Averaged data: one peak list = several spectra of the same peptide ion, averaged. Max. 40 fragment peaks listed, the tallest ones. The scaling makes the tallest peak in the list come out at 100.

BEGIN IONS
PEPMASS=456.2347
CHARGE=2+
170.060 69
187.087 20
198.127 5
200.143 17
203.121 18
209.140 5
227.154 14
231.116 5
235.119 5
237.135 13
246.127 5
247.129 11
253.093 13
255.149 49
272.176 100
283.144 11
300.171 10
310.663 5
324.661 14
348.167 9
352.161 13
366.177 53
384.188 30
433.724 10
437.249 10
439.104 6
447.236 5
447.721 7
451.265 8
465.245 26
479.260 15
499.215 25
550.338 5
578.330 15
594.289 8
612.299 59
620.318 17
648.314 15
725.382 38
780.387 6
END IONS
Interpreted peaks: 247.13 (y2); 384.19 (y3); 499.22 (y4); 612.30 (y5); 725.38 (y6); 300.17 (b2); 366.18 (y3-H2O); 594.29 (y5-H2O); 272.18 (a2); 447.72 (precursor-NH3 2+); 209.14 (int HV-CO); 237.14 (int HV); 253.09 (int DH); 352.16 (int DHV); 465.25 (int LDHV); 479.26 (int ILDH)
First choice: WILDHVE - 0.99
Modified residues: none | Theoretical neutral mass: 910.4549 Da | Explained intensity: 55% | Protein match: Glycerol kinase (glpK, P0A6F3) | Residues: 144-150 | Order taken from the database: V6-E7

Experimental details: Sample source (organism): Escherichia coli. The method of fragmentation was HCD.